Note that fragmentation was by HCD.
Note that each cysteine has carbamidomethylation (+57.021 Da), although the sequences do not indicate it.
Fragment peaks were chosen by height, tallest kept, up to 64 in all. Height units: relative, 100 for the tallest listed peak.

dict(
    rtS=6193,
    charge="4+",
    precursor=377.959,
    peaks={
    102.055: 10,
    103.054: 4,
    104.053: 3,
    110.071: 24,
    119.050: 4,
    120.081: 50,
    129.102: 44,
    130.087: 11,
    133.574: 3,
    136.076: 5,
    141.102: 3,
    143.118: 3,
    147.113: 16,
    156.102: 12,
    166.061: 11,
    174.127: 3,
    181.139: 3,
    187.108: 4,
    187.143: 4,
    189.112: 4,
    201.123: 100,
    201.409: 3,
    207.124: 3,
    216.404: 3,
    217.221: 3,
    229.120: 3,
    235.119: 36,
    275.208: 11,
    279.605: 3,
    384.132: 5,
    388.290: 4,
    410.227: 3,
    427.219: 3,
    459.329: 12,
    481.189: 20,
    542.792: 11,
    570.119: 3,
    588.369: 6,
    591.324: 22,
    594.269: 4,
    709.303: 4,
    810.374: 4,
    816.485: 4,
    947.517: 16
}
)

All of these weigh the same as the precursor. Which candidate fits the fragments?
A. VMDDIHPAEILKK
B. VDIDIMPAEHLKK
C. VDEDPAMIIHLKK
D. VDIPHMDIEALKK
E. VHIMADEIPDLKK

VDIPHMDIEALKK, labeled D. The b and y ion matches total 3 for A, 4 for B, 3 for C, 9 for D and 3 for E.

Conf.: 99%
Fragment annotation: 102.055: immonium E | 104.053: immonium M | 110.071: immonium H | 129.102: y1-H2O | 130.087: y1-NH3 | 147.113: y1 | 187.108: a2 | 275.208: y2 | 384.132: int. HMD | 388.290: y3 | 459.329: y4 | 481.189: int. PHMD | 542.792: y9++ | 588.369: y5 | 591.324: y10++ | 594.269: int. PHMDI | 816.485: y7 | 947.517: y8